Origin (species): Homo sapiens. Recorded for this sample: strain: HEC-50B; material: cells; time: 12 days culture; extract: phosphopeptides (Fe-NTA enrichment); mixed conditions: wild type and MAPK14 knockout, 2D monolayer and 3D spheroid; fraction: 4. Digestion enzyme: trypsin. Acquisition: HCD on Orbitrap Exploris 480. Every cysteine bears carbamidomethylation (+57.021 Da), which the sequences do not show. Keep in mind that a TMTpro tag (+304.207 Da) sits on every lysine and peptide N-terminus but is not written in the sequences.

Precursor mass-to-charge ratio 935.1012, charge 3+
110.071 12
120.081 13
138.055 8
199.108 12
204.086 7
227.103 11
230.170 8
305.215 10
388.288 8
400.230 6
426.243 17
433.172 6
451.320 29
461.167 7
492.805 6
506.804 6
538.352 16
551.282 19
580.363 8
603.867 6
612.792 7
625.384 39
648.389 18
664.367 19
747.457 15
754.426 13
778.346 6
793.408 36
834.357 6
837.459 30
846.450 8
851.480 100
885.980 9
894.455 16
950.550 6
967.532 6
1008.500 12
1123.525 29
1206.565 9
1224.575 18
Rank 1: MDIETNDTFS(+79.97)DEAVPESSK, 99%
Modifications: phosphorylation on S10 | Precursor error: +0.5 ppm | Share of listed intensity explained: 69% | Backbone bonds with an ion: 13 of 18 | Source protein: Nibrin (NBN, O60934) | Order not shown by the fragments: M1-D2, F9-A13
Peak identities:
immonium F	120.081
PE-CO internal	199.108
PE internal	227.103
whole tag	305.215
y5++	426.243
y1	451.320
y2	538.352
b2	551.282
y3	625.384
b3	664.367
y4	754.426
b4	793.408
y5	851.480
b5	894.455
y6	950.550
b6	1008.500
b7	1123.525
b8-H2O	1206.565
b8	1224.575